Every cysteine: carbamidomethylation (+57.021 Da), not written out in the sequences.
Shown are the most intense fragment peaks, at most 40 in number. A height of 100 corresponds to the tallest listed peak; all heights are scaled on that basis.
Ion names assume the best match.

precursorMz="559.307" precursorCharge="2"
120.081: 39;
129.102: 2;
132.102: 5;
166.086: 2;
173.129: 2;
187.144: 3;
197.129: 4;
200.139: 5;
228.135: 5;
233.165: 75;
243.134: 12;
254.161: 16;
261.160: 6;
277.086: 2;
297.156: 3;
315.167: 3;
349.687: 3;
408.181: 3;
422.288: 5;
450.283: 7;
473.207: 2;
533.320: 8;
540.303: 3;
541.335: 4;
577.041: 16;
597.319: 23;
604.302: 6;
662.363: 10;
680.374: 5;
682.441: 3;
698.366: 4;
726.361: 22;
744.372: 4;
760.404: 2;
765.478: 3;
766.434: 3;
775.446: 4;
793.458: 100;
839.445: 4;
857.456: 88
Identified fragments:
y1 +L 132.102
y3 +M(+15.99)E 408.181
y5 +PV 604.302
y6 +R 760.404
b2 +FI 261.160
y2-H2O 243.134
y5-CH4SO 540.303
y7-CH4SO 793.458
a2 233.165
int(PV) 197.129
int(PR) 254.161
int(M(+15.99)E) 277.086
int(PRPV) 450.283
int(PVM(+15.99)E) 473.207
int(PRPVM(+15.99)) 597.319
int(PRPVM(+15.99)E) 726.361
immonium F 120.081
Top candidate: FIPRPVM(+15.99)EL
Confidence: secure, 99%
Close rivals: nothing close
Formula: C52H84N12O13S
Bonds covered: 5 of 8
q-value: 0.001
Protein's organism: Caenorhabditis elegans
Residues the ladder does not order: F1-I2, P5-V6, M7-E8

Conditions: The sample was sourced from Caenorhabditis elegans. Digested with chymotrypsin.